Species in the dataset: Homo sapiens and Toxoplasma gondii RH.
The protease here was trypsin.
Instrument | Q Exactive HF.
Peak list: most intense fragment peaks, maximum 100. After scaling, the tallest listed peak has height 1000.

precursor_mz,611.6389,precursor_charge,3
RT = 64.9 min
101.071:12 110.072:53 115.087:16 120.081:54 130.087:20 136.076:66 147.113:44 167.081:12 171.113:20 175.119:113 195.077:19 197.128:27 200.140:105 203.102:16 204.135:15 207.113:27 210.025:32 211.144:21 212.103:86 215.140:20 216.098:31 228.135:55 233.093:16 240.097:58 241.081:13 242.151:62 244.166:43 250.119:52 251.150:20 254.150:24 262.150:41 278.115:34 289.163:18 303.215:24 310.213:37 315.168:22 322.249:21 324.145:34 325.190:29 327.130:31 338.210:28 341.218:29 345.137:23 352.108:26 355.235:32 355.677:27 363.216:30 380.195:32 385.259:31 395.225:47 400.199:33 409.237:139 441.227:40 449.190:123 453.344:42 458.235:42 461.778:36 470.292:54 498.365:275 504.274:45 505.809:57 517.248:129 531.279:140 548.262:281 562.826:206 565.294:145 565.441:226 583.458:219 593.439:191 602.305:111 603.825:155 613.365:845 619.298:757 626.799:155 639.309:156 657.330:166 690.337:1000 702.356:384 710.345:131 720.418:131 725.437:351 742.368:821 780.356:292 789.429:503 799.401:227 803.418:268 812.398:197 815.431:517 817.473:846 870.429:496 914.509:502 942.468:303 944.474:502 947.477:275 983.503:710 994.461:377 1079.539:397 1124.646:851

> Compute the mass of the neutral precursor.
First m/z − 1.00728, then × 3: 1831.895 Da.

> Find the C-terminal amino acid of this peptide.
R, arginine.

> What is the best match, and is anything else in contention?
QALQDTAASGSLAAVC(+57.02)NR
Confidence: 99%
Alternative assignments: none in contention

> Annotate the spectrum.
101.071 [a1]; 175.119 [y1]; 216.098 [int(ASG)]; 242.151 [int(AAV)]; 289.163 [y2]; 355.235 [int(LAAV)]; 449.190 [y3]; 548.262 [y4]; 619.298 [y5]; 639.309 [y13 2+]; 657.330 [b6]; 690.337 [y6]; 710.345 [b7-H2O]; 799.401 [b8]; 803.418 [y7]; 947.477 [y9]

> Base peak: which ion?
m/z 690.337 is due to y6, that is, the last 6 residues (AAVCNR), charge 1+.